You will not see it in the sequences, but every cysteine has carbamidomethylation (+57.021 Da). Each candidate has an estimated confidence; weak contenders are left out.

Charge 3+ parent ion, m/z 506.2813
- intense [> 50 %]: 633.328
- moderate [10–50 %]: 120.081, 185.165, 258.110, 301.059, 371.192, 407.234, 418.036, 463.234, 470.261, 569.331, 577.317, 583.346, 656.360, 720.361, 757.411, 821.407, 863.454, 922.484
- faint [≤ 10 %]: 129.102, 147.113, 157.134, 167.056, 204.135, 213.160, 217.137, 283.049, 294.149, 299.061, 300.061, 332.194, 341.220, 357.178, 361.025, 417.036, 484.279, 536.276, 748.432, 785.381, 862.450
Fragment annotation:
147.113	y1
294.149	y2
407.234	y3
536.276	y4
633.328	y5
720.361	y6
821.407	y7
213.160	b2
341.220	b3
470.261	b4
583.346	b5
129.102	y1-H2O
569.331	y5-CH4SO
656.360	y6-CH4SO
757.411	y7-CH4SO
185.165	a2
258.110	internal QE
357.178	internal VQE
371.192	internal QEI
484.279	internal QEIL
Top candidate: IVQEILTSPELM(+15.99)K (0.99)
Molecular formula: C67H117N15O22S
Monoisotopic mass: 1515.8218 Da
Bonds covered: 11 of 12
Protein match: Aspartate aminotransferase (LOC113493187, A0A7E5VEX4)
Protein's organism: Trichoplusia ni
Observed mass: 1515.822 Da

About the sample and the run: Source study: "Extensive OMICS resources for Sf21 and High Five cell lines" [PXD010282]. Species listed for the study: Spodoptera frugiperda and Trichoplusia ni. Conditions of this sample: strain: High Five; material: cells; extract: tryptic peptides, high pH reversed-phase prefractionated; method: MaxQuant Andromeda peak list, HCD FTMS. Peptides were produced with trypsin as the protease. Note that fragments of known charge are reported as if singly charged.